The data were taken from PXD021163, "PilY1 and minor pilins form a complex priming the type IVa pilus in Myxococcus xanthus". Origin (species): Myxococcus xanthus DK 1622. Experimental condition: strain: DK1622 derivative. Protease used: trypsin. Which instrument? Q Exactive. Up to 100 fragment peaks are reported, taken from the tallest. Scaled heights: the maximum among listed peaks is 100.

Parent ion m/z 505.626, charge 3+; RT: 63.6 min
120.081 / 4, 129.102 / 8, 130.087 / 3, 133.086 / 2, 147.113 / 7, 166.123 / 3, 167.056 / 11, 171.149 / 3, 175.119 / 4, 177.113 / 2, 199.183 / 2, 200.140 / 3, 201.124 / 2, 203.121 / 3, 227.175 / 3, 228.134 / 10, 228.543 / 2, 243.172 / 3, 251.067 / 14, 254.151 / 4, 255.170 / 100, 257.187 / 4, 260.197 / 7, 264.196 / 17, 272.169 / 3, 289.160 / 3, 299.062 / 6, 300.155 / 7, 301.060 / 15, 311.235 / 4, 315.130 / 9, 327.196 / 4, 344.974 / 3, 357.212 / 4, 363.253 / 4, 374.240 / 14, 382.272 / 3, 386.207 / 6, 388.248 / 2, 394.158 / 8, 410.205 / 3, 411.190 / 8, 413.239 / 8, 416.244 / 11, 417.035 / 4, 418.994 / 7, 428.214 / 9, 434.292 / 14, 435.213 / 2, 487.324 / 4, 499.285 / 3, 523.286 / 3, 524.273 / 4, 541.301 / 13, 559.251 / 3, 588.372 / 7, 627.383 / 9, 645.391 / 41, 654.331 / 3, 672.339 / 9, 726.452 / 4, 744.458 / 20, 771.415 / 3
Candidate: QADLLMVVGTINLK
P(correct): 0.99
Other candidates: none close
Modified residues: none
Calculated mass: 1513.8538 Da
Matched intensity: 42%
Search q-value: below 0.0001
Protein: NADH-quinone oxidoreductase subunit B (nuoB, Q1D8S3)
Order not shown by the fragments: Q1-D3
Fragment assignments:
129.10  y1-H2O
130.09  y1-NH3
147.11  y1
243.17  y2-NH3
260.20  y2
300.16  internal ADL
315.13  b3
357.21  y3-NH3
374.24  y3
386.21  internal GTIN
410.21  b4-H2O
411.19  b4-NH3
413.24  internal ADLL
428.21  b4
487.32  y4
523.29  b5-H2O
524.27  b5-NH3
541.30  b5
588.37  y5
627.38  y6-H2O
645.39  y6
654.33  b6-H2O
672.34  b6
726.45  y7-H2O
744.46  y7
771.42  b7